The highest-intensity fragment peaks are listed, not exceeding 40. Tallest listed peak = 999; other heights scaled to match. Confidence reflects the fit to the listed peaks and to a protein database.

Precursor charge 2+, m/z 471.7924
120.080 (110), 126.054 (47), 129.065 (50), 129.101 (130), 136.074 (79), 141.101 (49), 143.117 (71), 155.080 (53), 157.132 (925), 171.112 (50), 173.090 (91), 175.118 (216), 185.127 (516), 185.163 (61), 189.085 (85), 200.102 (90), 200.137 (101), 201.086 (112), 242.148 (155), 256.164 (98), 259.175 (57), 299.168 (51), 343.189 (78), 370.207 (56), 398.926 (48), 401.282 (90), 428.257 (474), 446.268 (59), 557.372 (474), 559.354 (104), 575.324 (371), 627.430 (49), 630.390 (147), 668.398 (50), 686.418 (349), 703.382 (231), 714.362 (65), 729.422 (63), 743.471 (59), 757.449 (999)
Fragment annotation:
175.118	y_1+ +R
446.268	y_4+ +SAI
559.354	y_5+ +L
630.390	y_6+ +A
743.471	y_7+ +L
129.065	b_2+ +GA
200.102	b_3+ +A
428.257	y_4-H2O+
Candidate: GAALALSAIR (confidence 0.95)
Mods: none
Formula: C41H75N13O12
Mass error: +4.7 ppm
Explained intensity: 17%
Bonds covered: 6 of 9
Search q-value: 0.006
Likely also present: ALAEGVLLR (2+, m/z 471.29): b_2+ 185.127, b_3+ 256.164, y_3+ 401.282, y_5+ 557.372, y_6+ 686.418, y_7+ 757.449

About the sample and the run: The sample was digested using trypsin. Instrument: Orbitrap Exploris 480 (fragmentation by HCD).